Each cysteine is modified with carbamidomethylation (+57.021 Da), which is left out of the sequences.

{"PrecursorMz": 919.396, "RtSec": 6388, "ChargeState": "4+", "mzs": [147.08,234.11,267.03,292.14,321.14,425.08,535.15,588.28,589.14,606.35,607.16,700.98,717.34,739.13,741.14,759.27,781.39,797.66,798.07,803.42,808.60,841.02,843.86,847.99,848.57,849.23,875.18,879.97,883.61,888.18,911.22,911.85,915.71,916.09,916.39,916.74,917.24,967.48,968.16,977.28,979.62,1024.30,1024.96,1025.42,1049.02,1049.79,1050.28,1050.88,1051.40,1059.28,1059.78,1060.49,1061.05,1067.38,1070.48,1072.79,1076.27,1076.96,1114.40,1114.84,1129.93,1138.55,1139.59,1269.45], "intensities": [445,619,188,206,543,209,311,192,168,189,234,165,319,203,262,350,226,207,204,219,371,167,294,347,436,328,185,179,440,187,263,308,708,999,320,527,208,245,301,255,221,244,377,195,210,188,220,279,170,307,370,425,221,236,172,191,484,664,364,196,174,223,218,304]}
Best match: ECCHGDLLECADDRAELAKYMCENQATISSK (90%)
Formula: C147H236N44O56S5; Monoisotopic mass: 3673.5575 Da; Share of listed intensity explained: 24%; Bond coverage: 10 of 30; Precursor neutral mass: 3673.555 Da; Residues the ladder does not order: E1-D6, L7-E9, C10-D12, R14-M21, C22-Q25, T27-I28
Assignments: 147.08 = y1 | 234.11 = y2 | 321.14 = y3 | 535.15 = y5 | 606.35 = y6 | 1050.88 = y18++ | 700.98 = y18+++ | 739.13 = y19+++ | 759.27 = b6 | 1114.40 = b9 | 1269.45 = b21++ | 588.28 = y6-H2O | 717.34 = y7-NH3 | 741.14 = b6-H2O

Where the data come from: organism=Mus musculus. Digest: trypsin. Expect fragment mass errors of up to 0.5 m/z.